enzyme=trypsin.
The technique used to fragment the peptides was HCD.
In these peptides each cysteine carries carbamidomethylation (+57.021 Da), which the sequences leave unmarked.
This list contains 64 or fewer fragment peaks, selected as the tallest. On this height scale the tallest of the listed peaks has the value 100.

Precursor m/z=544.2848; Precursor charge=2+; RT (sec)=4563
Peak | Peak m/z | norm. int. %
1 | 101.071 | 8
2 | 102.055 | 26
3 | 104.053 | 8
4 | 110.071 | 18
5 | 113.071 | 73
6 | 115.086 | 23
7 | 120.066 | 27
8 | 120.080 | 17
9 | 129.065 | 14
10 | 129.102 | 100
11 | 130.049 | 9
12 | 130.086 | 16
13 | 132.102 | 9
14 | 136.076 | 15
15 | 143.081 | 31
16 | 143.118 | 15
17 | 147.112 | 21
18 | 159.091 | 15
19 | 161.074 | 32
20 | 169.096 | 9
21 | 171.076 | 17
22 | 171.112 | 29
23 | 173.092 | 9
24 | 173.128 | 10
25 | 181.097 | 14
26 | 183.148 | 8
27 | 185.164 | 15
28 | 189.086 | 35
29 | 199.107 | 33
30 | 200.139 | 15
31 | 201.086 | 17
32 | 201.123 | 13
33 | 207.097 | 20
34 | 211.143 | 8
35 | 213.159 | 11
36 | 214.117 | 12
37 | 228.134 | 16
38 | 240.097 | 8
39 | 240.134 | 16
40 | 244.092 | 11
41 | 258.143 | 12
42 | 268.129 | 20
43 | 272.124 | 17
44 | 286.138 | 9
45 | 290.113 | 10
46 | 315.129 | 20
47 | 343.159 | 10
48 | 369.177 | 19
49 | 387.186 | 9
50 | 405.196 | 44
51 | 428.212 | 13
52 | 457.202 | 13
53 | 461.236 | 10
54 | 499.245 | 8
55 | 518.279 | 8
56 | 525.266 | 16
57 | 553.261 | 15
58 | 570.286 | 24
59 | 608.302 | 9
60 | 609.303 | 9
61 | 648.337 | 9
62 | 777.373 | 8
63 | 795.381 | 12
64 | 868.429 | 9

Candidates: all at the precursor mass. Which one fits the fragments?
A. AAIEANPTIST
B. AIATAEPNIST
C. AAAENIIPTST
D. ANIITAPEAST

Chosen: C (AAAENIIPTST).

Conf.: confident, 99%
What each peak is:
mz,ion
102.055,y1-H2O
115.086,a2
120.066,y1
143.081,b2
189.086,y2-H2O
207.097,y2
214.117,b3
268.129,internal PTS-H2O
272.124,internal AAE
286.138,internal PTS
315.129,internal AEN
343.159,b4
387.186,y4-H2O
405.196,y4
428.212,internal AENI
457.202,b5
518.279,y5
553.261,b6-NH3
570.286,b6